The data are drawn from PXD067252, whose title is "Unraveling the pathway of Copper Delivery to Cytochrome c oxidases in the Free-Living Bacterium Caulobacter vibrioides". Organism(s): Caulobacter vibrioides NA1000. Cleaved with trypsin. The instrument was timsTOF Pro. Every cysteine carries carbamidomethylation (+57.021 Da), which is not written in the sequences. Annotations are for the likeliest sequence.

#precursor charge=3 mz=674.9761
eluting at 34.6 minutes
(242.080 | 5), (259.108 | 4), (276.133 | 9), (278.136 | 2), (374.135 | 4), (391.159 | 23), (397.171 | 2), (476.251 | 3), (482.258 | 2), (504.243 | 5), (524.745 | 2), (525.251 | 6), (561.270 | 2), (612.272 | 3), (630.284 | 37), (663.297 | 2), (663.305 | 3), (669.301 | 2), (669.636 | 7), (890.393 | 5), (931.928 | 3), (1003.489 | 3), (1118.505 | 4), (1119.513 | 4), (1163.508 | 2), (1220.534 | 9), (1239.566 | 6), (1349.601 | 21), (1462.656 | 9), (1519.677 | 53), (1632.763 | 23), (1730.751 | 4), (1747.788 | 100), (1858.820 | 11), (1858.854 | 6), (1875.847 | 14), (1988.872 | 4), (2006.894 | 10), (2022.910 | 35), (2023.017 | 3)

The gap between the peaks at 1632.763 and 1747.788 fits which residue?
A residue mass of 115.027, that of aspartate (D), matches the observed gap of 115.025.

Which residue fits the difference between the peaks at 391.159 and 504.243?
A difference of 113.084 is observed; it matches leucine or isoleucine (L/I), residue mass 113.084.

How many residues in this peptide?
Its length is 17 residues.

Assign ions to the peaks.
b2-NH3: 259.108
b2: 276.133
b3-NH3: 374.135
b3: 391.159
a4: 476.251
b4: 504.243
y8++: 524.745
b5: 561.270
y5-H2O: 612.272
y5: 630.284
prec-NH3+++: 669.301
y9: 1163.508
y10: 1220.534
y12: 1462.656
y13: 1519.677
y14: 1632.763
y15-NH3: 1730.751
y15: 1747.788
y16-NH3: 1858.820
y16: 1875.847
prec: 2022.910

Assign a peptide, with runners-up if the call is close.
FQDLGIEGDRFDPENDR, probability 99%

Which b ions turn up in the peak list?
b2, b3, b4 and b5.